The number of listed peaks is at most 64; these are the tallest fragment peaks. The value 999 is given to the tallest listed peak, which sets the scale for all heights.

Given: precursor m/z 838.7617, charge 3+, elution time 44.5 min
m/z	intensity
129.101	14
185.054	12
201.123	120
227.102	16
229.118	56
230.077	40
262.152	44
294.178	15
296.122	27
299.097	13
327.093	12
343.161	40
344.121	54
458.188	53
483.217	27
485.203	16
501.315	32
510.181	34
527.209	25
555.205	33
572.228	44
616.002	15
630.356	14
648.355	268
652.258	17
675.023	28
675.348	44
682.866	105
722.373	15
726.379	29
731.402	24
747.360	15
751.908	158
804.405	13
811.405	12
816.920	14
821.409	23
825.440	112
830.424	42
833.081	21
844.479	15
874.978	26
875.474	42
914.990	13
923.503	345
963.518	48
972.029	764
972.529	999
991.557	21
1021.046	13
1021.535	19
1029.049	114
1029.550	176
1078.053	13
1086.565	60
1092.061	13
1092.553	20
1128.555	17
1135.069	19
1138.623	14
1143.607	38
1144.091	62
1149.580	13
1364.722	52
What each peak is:
  262.152 y2
  751.908 y13^2
  825.440 y14^2
  874.978 y15^2
  923.503 y16^2
  972.029 y17^2
  1029.049 y18^2
  1086.565 y19^2
  229.118 b2
  343.161 b3
  458.188 b4
  572.228 b5
  816.920 y14-NH3^2
  914.990 y16-NH3^2
  963.518 y17-NH3^2
  1078.053 y19-NH3^2
  1135.069 y20-NH3^2
  555.205 b5-NH3
  652.258 b6-NH3
  201.123 a2
  833.081 parent-NH3^3
  230.077 internal ND
  344.121 internal NDN
  875.474 y15^2 iso1
  972.529 y17^2 iso1
  1029.550 y18^2 iso1
Candidate peptides: {"DINDNPPVFPATQRNLFIAESR": "very likely"}
Modifications: none
Monoisotopic mass: 2513.2663 Da
Mass error: -1.2 ppm
Backbone bonds with an ion: 9 of 21
Precursor neutral mass: 2513.263 Da
Stretches of unproven order: D1-I2, P10-E20, S21-R22

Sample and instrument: Experimental condition: run type: standard. Dissociation method: HCD. Sample: chemically synthesised peptides.